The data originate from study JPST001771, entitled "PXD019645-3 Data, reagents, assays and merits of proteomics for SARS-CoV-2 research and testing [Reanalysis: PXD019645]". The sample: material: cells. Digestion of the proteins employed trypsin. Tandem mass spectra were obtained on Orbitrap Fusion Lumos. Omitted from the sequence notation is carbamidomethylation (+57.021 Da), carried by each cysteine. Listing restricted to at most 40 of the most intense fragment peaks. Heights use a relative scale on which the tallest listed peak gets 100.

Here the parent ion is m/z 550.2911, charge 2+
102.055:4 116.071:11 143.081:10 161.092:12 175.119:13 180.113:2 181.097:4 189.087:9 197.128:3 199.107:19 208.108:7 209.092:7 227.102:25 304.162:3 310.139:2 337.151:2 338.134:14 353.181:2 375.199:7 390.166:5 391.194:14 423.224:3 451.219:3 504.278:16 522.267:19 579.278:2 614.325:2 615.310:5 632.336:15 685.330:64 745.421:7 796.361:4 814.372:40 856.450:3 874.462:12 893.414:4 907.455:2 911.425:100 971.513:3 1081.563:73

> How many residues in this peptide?
The peptide is 9 residues long.

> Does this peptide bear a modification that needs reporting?
The answer is no.

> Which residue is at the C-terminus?
R (arginine).

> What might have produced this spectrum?
QPELQISER (very strong, 99%)

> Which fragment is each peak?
{"E immonium": 102.06, "y1": 175.12, "b2-H2O": 208.11, "b2-NH3": 209.09, "y2": 304.16, "b3-H2O": 337.15, "b3-NH3": 338.13, "y3": 391.19, "b4-NH3": 451.22, "y4": 504.28, "b5-NH3": 579.28, "y5-H2O": 614.33, "y5-NH3": 615.31, "y5": 632.34, "y6": 745.42, "y7-H2O": 856.45, "y7": 874.46, "b8-H2O": 907.46, "y8": 971.51}

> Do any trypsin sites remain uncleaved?
There are none.

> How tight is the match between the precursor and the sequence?
With a calculated m/z of 550.2907, the error comes to +0.6 ppm.